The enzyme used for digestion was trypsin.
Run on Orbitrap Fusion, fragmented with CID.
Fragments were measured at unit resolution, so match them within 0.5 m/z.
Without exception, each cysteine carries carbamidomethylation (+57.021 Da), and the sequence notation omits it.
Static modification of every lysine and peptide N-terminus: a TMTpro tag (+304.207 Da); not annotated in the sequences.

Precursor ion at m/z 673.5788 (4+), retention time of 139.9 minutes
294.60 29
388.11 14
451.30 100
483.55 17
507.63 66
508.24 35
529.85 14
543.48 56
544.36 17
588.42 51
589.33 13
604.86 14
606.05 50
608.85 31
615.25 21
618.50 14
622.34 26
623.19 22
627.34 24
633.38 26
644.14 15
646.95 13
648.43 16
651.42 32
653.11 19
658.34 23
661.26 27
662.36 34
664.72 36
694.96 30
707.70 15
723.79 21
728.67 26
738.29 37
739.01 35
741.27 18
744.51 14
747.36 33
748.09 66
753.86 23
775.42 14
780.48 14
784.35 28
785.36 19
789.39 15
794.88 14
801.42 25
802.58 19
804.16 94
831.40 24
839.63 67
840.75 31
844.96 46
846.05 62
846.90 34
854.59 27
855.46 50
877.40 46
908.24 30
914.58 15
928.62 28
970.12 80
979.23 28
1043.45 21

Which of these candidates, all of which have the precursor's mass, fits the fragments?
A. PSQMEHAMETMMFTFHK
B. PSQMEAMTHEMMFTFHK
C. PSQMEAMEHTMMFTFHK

Candidate A: PSQMEHAMETMMFTFHK.

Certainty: 0.99
Marked peaks: 451.30 y1 | 507.63 b6^2+ | 543.48 b7^2+ | 588.42 y2 | 608.85 b8^2+ | 723.79 b10^2+ | 738.29 y9^2+ | 780.48 b11-H2O^2+ | 789.39 b11^2+ | 804.16 y10^2+ | 839.63 y11^2+ | 877.40 b5 | 908.24 y12^2+ | 928.62 b13^2+ | 979.23 b14^2+ | 1043.45 b15-H2O^2+